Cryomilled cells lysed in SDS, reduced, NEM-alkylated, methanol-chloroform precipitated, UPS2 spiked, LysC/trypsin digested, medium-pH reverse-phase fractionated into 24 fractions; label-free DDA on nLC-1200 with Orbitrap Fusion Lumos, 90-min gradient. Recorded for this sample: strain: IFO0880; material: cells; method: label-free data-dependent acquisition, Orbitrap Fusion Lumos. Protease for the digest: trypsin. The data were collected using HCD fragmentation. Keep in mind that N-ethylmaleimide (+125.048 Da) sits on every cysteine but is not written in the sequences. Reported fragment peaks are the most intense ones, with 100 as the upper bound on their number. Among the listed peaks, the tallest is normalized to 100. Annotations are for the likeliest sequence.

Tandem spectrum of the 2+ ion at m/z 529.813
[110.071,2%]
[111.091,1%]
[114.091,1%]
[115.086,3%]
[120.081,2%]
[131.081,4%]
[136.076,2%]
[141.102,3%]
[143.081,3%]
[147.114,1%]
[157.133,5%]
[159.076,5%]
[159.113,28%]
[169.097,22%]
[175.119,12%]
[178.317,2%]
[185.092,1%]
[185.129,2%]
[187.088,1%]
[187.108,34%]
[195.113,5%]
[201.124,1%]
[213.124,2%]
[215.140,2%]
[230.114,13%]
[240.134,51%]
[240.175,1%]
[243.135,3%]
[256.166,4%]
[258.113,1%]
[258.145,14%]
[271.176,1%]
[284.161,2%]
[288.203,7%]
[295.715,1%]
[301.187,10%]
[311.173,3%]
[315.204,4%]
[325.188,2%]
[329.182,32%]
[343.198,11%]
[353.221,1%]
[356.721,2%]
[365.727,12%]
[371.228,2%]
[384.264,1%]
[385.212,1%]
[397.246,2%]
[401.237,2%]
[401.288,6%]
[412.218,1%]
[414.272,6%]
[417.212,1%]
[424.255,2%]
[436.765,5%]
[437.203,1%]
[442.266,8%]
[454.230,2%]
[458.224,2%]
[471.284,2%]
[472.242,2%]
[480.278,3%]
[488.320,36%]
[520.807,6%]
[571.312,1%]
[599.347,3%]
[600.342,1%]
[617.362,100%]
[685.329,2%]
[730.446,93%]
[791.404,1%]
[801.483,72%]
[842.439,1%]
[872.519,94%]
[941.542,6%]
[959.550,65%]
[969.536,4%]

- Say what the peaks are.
  y1 +R 175.119
y2 +L 288.203
y3 +L 401.288
y4 +S 488.320
y5 +E 617.362
y6 +I 730.446
y6++ 365.727
y7 +A 801.483
y8 +A 872.519
y8++ 436.765
y9 +S 959.550
y9++ 480.278
b2 +VS 187.108
b3 +A 258.145
b4 +A 329.182
b5 +I 442.266
b6 +E 571.312
y2-NH3 271.176
y3-NH3 384.264
y5-H2O 599.347
y6-H2O++ 356.721
y9-H2O 941.542
b2-H2O 169.097
b3-H2O 240.134
b4-H2O 311.173
b5-H2O 424.255
a2 159.113
a4 301.187
a5 414.272
parent-H2O++ 520.807
internal AA-CO 115.086
internal SA-CO 131.081
internal AA 143.081
internal AI-CO 157.133
internal SA 159.076
internal AI 185.129
internal SL 201.124
internal IE-CO 215.140
internal SAA 230.114
internal IE 243.135
internal AAI 256.166
internal SAAI 343.198

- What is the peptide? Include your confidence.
  VSAAIESLLR
How sure: 99%

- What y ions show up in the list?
  y1, y2, y3, y4, y5, y6, y7, y8 and y9.